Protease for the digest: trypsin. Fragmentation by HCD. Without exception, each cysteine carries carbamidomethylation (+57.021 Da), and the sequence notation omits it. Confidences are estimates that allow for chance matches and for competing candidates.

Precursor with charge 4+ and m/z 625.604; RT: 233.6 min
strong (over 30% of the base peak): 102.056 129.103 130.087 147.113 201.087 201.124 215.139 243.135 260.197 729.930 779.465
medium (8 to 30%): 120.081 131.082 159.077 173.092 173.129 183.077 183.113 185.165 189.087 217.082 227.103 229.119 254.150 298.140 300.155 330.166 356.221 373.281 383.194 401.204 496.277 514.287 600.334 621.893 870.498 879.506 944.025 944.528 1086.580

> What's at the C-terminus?
Lysine (K)

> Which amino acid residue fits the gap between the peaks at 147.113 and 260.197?
The spacing of 113.084 matches leucine or isoleucine (L/I), whose residue mass is 113.084.

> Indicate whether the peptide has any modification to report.
None to report.

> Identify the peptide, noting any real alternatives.
ASIELVEAEVSELETRLEKLLK
Match confidence: 0.99

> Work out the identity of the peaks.
imm. E at 102.056, y1-H2O at 129.103, y1-NH3 at 130.087, a2 at 131.082, y1 at 147.113, b2 at 159.077, internal EA-CO at 173.092, internal SI-CO at 173.129, internal EA-H2O at 183.077, internal SI-H2O at 183.113, internal SE-CO at 189.087, internal EA at 201.087, internal SI at 201.124, internal IE-CO at 215.139, internal SE at 217.082, internal VE at 229.119, internal IE at 243.135, b3-H2O at 254.150, y2 at 260.197, internal VEA at 300.155, internal SIE at 330.166, internal IEL at 356.221, y3 at 373.281, b4-H2O at 383.194, b4 at 401.204, b5-H2O at 496.277, b5 at 514.287, y10^2+ at 621.893, y12^2+ at 729.930, y13^2+ at 779.465, y15-H2O^2+ at 870.498, y15^2+ at 879.506, y16^2+ at 944.025, y16^2+ isotope at 944.528

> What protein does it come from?
Arf-GAP with coiled-coil, ANK repeat and PH domain-containing protein 1 (ACAP1, Q15027), residues 19 to 40.

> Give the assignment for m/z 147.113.
Ion: y1. m/z: 147.113. Corresponds to the last residue (K), charge 1+.